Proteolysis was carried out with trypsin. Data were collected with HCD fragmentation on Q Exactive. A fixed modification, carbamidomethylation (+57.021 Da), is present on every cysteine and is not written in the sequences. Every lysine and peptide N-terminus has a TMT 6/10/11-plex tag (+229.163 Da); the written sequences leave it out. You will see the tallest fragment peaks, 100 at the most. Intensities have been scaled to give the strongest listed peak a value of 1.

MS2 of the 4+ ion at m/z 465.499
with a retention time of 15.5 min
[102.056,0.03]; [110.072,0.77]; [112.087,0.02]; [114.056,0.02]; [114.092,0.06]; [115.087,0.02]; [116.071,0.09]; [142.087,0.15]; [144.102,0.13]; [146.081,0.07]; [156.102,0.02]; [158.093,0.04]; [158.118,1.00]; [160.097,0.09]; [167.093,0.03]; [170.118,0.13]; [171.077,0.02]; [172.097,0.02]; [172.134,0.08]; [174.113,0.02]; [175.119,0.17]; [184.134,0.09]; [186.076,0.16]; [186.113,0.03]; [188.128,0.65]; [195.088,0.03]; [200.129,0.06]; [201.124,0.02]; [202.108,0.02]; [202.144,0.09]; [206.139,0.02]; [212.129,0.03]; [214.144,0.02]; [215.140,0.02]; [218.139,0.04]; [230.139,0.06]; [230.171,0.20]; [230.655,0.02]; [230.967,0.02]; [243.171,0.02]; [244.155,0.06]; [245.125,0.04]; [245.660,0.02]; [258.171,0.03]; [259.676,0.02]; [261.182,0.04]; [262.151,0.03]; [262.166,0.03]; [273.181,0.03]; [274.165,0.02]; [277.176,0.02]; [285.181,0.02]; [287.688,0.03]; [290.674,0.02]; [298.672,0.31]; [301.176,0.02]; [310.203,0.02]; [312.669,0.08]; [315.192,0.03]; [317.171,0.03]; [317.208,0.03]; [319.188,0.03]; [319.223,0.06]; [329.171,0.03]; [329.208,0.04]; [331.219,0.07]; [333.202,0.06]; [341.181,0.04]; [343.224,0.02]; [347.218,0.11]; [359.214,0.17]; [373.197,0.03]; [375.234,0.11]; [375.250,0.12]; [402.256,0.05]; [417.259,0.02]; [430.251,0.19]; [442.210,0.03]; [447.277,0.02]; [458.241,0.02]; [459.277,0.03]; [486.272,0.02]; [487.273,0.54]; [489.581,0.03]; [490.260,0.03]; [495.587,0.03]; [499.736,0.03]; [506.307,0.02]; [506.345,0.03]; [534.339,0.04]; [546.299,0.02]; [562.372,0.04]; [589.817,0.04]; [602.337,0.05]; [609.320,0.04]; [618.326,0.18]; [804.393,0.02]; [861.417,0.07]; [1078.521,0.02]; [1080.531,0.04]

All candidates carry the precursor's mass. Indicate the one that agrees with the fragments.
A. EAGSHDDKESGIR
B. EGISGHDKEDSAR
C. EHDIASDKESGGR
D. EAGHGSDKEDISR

D, that is, EAGHGSDKEDISR.

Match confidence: 99%
Peak annotations: {"110.072": "imm H", "487.273": "b3", "230.171": "intact tag", "430.251": "b2", "618.326": "y9++", "175.119": "y1", "359.214": "b1", "375.234": "y3", "312.669": "b4++", "331.219": "a1", "402.256": "a2", "602.337": "DKE internal", "589.817": "y8++", "245.125": "y2-NH3", "341.181": "b5++", "158.093": "y1-NH3", "609.320": "y9-H2O++", "490.260": "y4", "495.587": "b10+++", "102.056": "imm E", "459.277": "a3", "262.151": "y2", "442.210": "b7++", "112.087": "imm R-NH3", "458.241": "y10+++", "546.299": "y7++"}